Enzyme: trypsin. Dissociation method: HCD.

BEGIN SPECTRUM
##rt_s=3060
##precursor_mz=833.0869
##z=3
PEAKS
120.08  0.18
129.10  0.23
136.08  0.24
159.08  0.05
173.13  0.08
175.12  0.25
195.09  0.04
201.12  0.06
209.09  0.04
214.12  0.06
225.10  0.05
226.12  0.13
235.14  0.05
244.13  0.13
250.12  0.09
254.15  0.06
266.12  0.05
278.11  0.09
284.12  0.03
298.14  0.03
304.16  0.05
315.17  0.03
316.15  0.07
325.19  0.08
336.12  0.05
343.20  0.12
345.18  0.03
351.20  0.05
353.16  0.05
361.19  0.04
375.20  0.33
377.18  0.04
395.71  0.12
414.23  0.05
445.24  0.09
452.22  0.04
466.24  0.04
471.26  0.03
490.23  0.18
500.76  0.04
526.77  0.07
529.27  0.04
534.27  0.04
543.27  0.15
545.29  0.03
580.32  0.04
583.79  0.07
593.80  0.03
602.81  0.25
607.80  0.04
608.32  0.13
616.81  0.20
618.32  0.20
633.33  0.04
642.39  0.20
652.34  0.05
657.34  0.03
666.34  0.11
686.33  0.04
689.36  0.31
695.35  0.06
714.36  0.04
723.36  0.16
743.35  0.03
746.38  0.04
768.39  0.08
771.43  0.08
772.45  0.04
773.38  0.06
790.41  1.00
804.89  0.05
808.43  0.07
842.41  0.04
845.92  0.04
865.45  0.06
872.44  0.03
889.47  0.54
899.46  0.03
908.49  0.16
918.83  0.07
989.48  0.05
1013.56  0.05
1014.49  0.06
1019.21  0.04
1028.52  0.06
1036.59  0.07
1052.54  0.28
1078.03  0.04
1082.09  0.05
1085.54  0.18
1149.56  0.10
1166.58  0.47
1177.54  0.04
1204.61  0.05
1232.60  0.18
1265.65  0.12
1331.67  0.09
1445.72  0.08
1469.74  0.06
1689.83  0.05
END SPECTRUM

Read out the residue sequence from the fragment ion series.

With m/z 833.0869 and charge 3+, the precursor has a neutral mass of 2496.239 Da.

y ladder from the C-terminus, baseline water + proton = 19.018:
y1 175.12: +156.10 = R
y2 304.16: +129.04 = E
y3 375.20: +71.04 = A
y4 490.23: +115.03 = D
y5 618.32: +128.09 = K
y6 689.36: +71.04 = A
y7 790.41: +101.05 = T
y8 889.47: +99.06 = V
y9 1052.54: +163.07 = Y
y10 1166.58: +114.04 = N
y11 1265.65: +99.07 = V
y13 1469.74: +204.09 = a gap, perhaps F + G
y15 1689.83: +220.09 = a gap, perhaps G + Y
Delta mass, final y ion to intact peptide (MH+): 807.42 = a gap of unknown composition

b ions read from the N-terminal end; the starting point is a proton (1.007):
b2 244.13: +243.12 = a gap, perhaps D + K, or R + S
b3 343.20: +99.07 = V
b4 414.23: +71.03 = A
b5 471.26: +57.03 = G
b6 608.32: +137.06 = H
b7 695.35: +87.03 = S
b8 808.43: +113.08 = L/I
b9 865.45: +57.02 = G
b10 1028.52: +163.07 = Y
b11 1085.54: +57.02 = G
b12 1232.60: +147.06 = F
b13 1331.67: +99.07 = V
b14 1445.72: +114.05 = N

These steps get as far as [243.12]VAGHSLGYGFVNYVTAKDAER, leaving the gaps open. Leu and Ile weigh the same, so both are written L.

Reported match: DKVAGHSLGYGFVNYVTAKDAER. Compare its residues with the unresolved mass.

DK accounts for the 243.12 gap (calc. 243.122).
Whole peptide: calculated 2496.240 Da, measured 2496.239.

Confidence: confident
Matched peaks: 175.12 is y1 +R, 304.16 is y2 +E, 375.20 is y3 +A, 490.23 is y4 +D, 618.32 is y5 +K, 689.36 is y6 +A, 345.18 is y6(2+), 790.41 is y7 +T, 395.71 is y7(2+), 889.47 is y8 +V, 445.24 is y8(2+), 1052.54 is y9 +Y, 526.77 is y9(2+), 1166.58 is y10 +N, 583.79 is y10(2+), 1265.65 is y11 +V, 633.33 is y11(2+), 1469.74 is y13 +GF, 1689.83 is y15 +GY, 1078.03 is y20(2+), 244.13 is b2 +DK, 343.20 is b3 +V, 414.23 is b4 +A, 471.26 is b5 +G, 608.32 is b6 +H, 695.35 is b7 +S, 808.43 is b8 +L, 865.45 is b9 +G, 1028.52 is b10 +Y, 1085.54 is b11 +G, 543.27 is b11(2+), 1232.60 is b12 +F, 616.81 is b12(2+), 1331.67 is b13 +V, 666.34 is b13(2+), 1445.72 is b14 +N, 723.36 is b14(2+), 804.89 is b15(2+) +Y, 773.38 is y7-NH3, 872.44 is y8-NH3, 1149.56 is y10-NH3, 226.12 is b2-H2O, 325.19 is b3-H2O, 534.27 is b11-H2O(2+), 607.80 is b12-H2O(2+), 657.34 is b13-H2O(2+), 714.36 is b14-H2O(2+), 845.92 is b16-NH3(2+), 580.32 is a6, 1204.61 is a12, 173.13 is int. SL-CO, 195.09 is int. GH, 201.12 is int. SL, 214.12 is int. VN, 225.10 is int. HS, 250.12 is int. NY-CO, 266.12 is int. AGH, 278.11 is int. NY, 315.17 is int. AKD, 353.16 is int. AGHS, 361.19 is int. FVN, 377.18 is int. VNY, 120.08 is F immonium, 136.08 is Y immonium